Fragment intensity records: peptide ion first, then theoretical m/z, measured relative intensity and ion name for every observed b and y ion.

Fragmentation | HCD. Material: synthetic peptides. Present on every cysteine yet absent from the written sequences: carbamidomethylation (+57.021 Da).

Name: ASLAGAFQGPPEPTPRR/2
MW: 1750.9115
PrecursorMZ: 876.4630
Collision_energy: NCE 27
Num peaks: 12
175.12 70 y1
503.78 19 y9 2+
626.37 100 y5
641.34 20 y11 2+
705.37 22 y13 2+
746.38 17 b8
797.43 32 y15 2+
803.40 33 b9
949.52 33 y8
1006.54 23 y9
1126.55 32 b12
1577.81 15 b16

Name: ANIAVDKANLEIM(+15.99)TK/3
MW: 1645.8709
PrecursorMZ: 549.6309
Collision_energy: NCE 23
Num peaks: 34
147.11 1 y1
186.09 59 b2
248.16 2 y2
254.64 1 y4 2+
299.17 21 b3
319.16 1 y5 2+
356.70 1 b7 2+
370.21 7 b4
375.71 1 y6 2+
395.20 2 y3
432.73 1 y7 2+
449.24 1 b9 2+
468.25 1 y8 2+
469.28 1 b5
505.79 1 b10 2+
508.28 5 y4
532.29 4 y9 2+
570.31 1 b11 2+
584.30 1 b6
589.81 21 y10 2+
637.32 5 y5
639.34 59 y11 2+
674.86 100 y12 2+
712.40 1 b7
731.40 35 y13 2+
750.41 2 y6
783.44 1 b8
788.42 1 y14 2+
864.45 2 y7
897.48 1 b9
935.49 2 y8
1010.56 1 b10
1063.58 1 y9
1178.61 1 y10

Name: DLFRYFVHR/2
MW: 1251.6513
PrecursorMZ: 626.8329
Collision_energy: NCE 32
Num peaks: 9
175.12 76 y1
229.12 7 b2
532.29 7 b4
539.78 7 b8 2+
558.31 8 y4
569.32 100 y8 2+
721.38 23 y5
941.49 22 b7
1078.55 22 b8

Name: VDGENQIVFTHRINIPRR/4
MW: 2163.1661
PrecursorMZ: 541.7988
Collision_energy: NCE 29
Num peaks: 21
175.12 25 y1
214.64 1 y3 2+
215.10 21 b2
272.12 4 b3
401.17 2 b4
428.27 4 y3
437.26 5 y10 3+
462.80 4 y7 2+
470.28 15 y11 3+
507.98 18 y12 3+
531.33 6 y8 2+
550.66 12 y13 3+
581.85 8 y9 2+
588.68 41 y14 3+
631.69 11 y15 3+
650.70 88 y16 3+
689.04 100 y17 3+
704.92 28 y11 2+
761.46 15 y12 2+
825.49 3 y13 2+
882.51 3 y14 2+

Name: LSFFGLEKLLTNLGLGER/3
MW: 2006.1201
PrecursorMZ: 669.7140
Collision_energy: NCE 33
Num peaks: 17
175.12 59 y1
201.12 56 b2
348.19 12 b3
361.18 22 y3
531.29 100 y5
607.37 7 y11 2+
644.37 33 y6
756.94 27 y14 2+
758.42 38 y7
830.48 37 y15 2+
859.46 56 y8
904.01 11 y16 2+
947.53 12 y17 2+
972.55 51 y9
1035.59 10 b9
1085.63 37 y10
1213.73 10 y11

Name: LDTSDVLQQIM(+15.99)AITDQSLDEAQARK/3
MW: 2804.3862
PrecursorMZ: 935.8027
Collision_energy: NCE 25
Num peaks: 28
229.12 18 b2
330.17 10 b3
417.20 2 b4
532.22 18 b5
630.81 4 y11 2+
631.29 36 b6
681.34 15 y12 2+
702.39 7 y6
737.88 5 y13 2+
744.38 18 b7
773.40 10 y14 2+
817.42 4 y7
846.91 26 y15 2+
872.44 10 b8
903.46 37 y16 2+
967.49 41 y17 2+
1000.49 10 b9
1017.53 3 y9
1031.52 83 y18 2+
1088.06 100 y19 2+
1113.58 4 b10
1137.59 30 y20 2+
1145.59 5 y10
1195.10 16 y21 2+
1238.62 19 y22 2+
1289.14 17 y23 2+
1346.66 8 y24 2+
1361.67 7 y12

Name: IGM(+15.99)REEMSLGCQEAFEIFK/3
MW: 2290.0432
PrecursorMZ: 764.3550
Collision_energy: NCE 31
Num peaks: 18
147.11 100 y1
294.18 73 y2
318.15 55 b3
407.27 29 y3
432.19 31 b7 2+
475.71 47 b8 2+
536.31 23 y4
683.38 47 y5
754.41 57 y6
863.38 31 b7
883.46 78 y7
950.41 62 b8
1011.51 48 y8
1063.49 50 b9
1120.51 65 b10
1171.55 51 y9
1228.57 92 y10
1280.54 25 b11

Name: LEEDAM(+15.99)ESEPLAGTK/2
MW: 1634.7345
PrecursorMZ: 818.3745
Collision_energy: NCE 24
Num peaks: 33
147.11 8 y1
243.13 69 b2
248.16 8 y2
305.18 50 y3
358.20 1 y7 2+
372.18 24 b3
376.22 32 y4
487.20 24 b4
489.30 3 y5
539.76 8 y10 2+
558.24 20 b5
575.28 9 y11 2+
586.36 100 y6
632.79 4 y12 2+
697.31 47 y13 2+
705.28 20 b6
715.40 27 y7
761.83 13 y14 2+
802.43 74 y8
834.32 20 b7
921.35 8 b8
931.47 68 y9
1050.39 19 b9
1078.51 54 y10
1147.45 1 b10
1149.55 31 y11
1260.53 6 b11
1264.57 38 y12
1331.57 9 b12
1388.59 2 b13
1393.62 27 y13
1489.64 2 b14
1522.66 1 y14

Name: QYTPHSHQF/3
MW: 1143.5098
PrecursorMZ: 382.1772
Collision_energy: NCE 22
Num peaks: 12
166.09 21 y1
294.14 13 y2
328.15 25 y5 2+
376.68 100 y6 2+
426.19 7 b7 2+
427.20 75 y7 2+
490.22 13 b8 2+
490.23 13 b4
508.73 15 y8 2+
518.24 17 y4
655.29 7 y5
752.35 13 y6

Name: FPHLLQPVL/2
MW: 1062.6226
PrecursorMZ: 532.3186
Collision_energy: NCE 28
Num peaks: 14
132.10 11 y1
231.17 3 y2
245.13 2 b2
328.22 24 y3
368.71 20 b6 2+
382.19 2 b3
417.24 67 b7 2+
456.28 1 y4
466.77 10 b8 2+
495.27 4 b4
608.36 9 b5
736.41 100 b6
833.47 2 b7
932.54 11 b8

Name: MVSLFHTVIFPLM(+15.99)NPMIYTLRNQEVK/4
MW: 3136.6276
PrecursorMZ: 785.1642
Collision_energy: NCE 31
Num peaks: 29
147.11 67 y1
231.12 40 b2
246.18 39 y2
375.22 10 y3
408.71 11 b7 2+
431.23 8 b4
458.24 10 b8 2+
575.81 10 y9 2+
617.33 10 y5
632.36 26 y10 2+
655.01 26 y16 3+
693.39 11 b12 2+
697.88 9 y11 2+
704.03 41 y17 3+
715.36 22 b6
746.40 100 y12 2+
803.42 56 y13 2+
816.41 43 b7
876.94 52 y14 2+
915.48 55 b8
933.48 28 y15 2+
982.01 56 y16 2+
987.56 21 y8
1028.56 68 b9
1055.54 23 y17 2+
1150.62 41 y9
1175.63 32 b10
1263.71 23 y10
1491.80 20 y12

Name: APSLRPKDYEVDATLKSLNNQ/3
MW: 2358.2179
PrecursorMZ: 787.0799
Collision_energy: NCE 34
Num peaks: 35
147.08 100 y1
169.10 58 b2
256.13 23 b3
261.12 53 y2
369.21 6 b4
375.16 20 y3
433.25 10 b8 2+
488.25 9 y4
514.78 21 b9 2+
525.31 100 b5
579.30 88 b10 2+
628.84 45 b11 2+
686.35 85 b12 2+
703.37 52 y6
721.87 24 b13 2+
750.46 25 b7
772.39 47 b14 2+
816.46 34 y7
828.93 24 b15 2+
865.49 91 b8
892.98 13 b16 2+
917.51 32 y8
936.50 28 b17 2+
988.54 26 y9
993.04 9 b18 2+
1028.55 18 b9
1050.06 11 b19 2+
1103.57 33 y10
1157.59 55 b10
1202.64 10 y11
1256.66 14 b11
1371.69 39 b12
1442.73 12 b13
1543.78 7 b14
1656.86 14 b15